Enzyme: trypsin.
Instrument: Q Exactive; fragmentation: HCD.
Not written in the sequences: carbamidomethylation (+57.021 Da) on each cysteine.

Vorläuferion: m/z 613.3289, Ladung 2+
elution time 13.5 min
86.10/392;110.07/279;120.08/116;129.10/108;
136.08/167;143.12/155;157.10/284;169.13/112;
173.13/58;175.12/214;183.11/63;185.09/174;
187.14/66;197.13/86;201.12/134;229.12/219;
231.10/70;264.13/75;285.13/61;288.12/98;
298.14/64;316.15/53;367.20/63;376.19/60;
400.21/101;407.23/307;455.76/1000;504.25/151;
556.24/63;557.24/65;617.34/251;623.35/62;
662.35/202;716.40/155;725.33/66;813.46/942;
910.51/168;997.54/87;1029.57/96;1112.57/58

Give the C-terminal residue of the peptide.
Arginine, written R.

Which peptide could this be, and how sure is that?
* LDSPPVIQNSR: 0.99

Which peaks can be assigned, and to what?
86.10 imm. L/I | 157.10 internal-SP-CO | 169.13 internal-PV-CO | 175.12 y1 | 185.09 internal-SP | 197.13 internal-PV | 201.12 a2 | 229.12 b2 | 298.14 b3-H2O | 316.15 b3 | 376.19 y3 | 407.23 y7++ | 455.76 y8++ | 504.25 y4 | 617.34 y5 | 716.40 y6 | 813.46 y7 | 910.51 y8 | 997.54 y9 | 1112.57 y10

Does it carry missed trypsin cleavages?
Count: 0.

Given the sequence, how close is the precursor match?
With a calculated m/z of 613.3304, the error comes to -2.4 ppm.

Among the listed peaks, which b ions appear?
b2 and b3.

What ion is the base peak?
m/z 455.76 is y8++: the last 8 residues (PPVIQNSR), charge 2+.